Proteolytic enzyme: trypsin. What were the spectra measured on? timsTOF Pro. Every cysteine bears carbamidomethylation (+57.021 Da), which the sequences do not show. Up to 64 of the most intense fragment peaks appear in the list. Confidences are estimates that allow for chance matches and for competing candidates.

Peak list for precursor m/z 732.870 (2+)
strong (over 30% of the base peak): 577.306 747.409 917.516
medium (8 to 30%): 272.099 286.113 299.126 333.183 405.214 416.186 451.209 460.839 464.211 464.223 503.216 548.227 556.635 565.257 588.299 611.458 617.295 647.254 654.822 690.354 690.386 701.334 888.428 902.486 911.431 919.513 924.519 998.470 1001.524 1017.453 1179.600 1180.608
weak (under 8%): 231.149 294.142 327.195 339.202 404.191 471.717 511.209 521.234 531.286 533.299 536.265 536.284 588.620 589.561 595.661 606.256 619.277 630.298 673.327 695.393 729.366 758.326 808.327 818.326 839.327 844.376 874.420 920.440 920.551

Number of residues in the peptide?
It contains 14 residues.

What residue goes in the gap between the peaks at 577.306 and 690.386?
Difference 113.080, in line with leucine or isoleucine (L/I) (residue mass 113.084).

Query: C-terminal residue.
That is arginine (R).

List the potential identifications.
GVEDFGLGLLMASR
ID confidence: 99%

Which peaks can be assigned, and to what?
- 333.183: y3+
- 464.223: y4+
- 577.306: y5+
- 690.386: y6+
- 747.409: y7+
- 917.516: y9+
- 1179.600: y11+
- 654.822: y12++
- 548.227: b5+
- 888.428: b9+
- 1001.524: b10+

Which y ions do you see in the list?
y3, y4, y5, y6, y7, y9, y11 and y12.

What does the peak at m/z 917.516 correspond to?
The signal at m/z 917.516 corresponds to y9+, namely the last 9 residues (GLGLLMASR), charge 1+.

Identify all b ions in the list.
b5, b9 and b10.